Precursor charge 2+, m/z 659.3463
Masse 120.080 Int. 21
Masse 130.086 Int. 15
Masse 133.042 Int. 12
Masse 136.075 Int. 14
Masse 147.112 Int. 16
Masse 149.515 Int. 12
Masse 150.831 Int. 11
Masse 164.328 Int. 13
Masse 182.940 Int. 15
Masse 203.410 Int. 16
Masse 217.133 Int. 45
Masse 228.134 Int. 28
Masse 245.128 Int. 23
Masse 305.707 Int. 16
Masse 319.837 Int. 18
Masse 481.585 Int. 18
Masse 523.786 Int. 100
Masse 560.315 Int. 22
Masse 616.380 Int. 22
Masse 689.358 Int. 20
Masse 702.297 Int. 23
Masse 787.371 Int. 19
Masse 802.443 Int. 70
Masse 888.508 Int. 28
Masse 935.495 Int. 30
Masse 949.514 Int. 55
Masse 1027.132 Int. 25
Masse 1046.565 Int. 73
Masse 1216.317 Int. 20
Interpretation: DGVPFIENWIK, firm
Mods: none | Chemical formula: C63H92N14O17 | Mass error: +1.2 ppm | Intensity explained: 60% | Backbone bonds with an ion: 6 of 10 | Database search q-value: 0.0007 | Stretches of unproven order: D1-V3, N8-I10
Explained peaks:
120.080  imm. F
130.086  y_1-NH3
147.112  y_1
217.133  int. PF-CO
245.128  int. PF
523.786  y_8^2
560.315  y_4
689.358  y_5
787.371  int. PFIENW
802.443  y_6
949.514  y_7
1046.565  y_8

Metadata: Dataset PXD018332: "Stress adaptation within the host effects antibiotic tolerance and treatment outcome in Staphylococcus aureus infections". Material from Staphylococcus aureus was analysed. Recorded for this sample: extract: insoluble protein fraction, trypsin digest. The peptides come from proteins digested with trypsin. Acquisition was done on Q Exactive.